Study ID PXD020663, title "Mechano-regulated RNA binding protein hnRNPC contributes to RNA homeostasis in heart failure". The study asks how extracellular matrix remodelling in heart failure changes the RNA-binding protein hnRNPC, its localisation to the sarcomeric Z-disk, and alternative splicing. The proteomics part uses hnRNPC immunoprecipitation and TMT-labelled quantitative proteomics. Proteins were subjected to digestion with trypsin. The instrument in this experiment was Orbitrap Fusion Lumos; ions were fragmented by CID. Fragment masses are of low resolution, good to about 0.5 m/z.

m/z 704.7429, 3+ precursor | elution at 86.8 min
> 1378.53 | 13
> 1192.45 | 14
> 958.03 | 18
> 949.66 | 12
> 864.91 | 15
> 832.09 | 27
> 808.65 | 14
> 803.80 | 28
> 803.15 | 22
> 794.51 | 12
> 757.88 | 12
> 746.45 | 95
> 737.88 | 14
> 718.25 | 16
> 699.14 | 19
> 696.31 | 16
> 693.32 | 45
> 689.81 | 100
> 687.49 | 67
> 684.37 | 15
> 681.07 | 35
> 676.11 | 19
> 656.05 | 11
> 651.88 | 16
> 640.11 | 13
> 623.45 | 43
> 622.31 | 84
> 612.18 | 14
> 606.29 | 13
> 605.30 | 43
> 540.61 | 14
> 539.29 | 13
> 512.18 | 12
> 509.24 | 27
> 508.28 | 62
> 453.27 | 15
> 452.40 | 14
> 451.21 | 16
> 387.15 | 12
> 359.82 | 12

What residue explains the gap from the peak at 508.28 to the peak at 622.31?
The difference is 114.03, which corresponds to asparagine (N), residue mass 114.04.

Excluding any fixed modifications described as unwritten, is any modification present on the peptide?
Yes, the following: a TMTpro tag on K16.

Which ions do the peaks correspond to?
451.21 is y1 | 508.28 is y2 | 509.24 is y2+i | 539.29 is b10^2 or y11^3 | 605.30 is y3-17 | 606.29 is y3-17+i | 622.31 is y3 | 623.45 is y3+i | 689.81 is b12^2 | 757.88 is y10^2 | 803.15 is b14^2 | 864.91 is y12^2 | 958.03 is y14^2

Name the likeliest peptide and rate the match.
VVSVLTVLHQDWLNGK(tmtpro) (confidence 0.99)

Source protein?
Immunoglobulin gamma-1 heavy chain (P0DOX5), residues 304 to 319; it is shared, with other genes numbering 3.

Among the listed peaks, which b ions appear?
b12 and b14.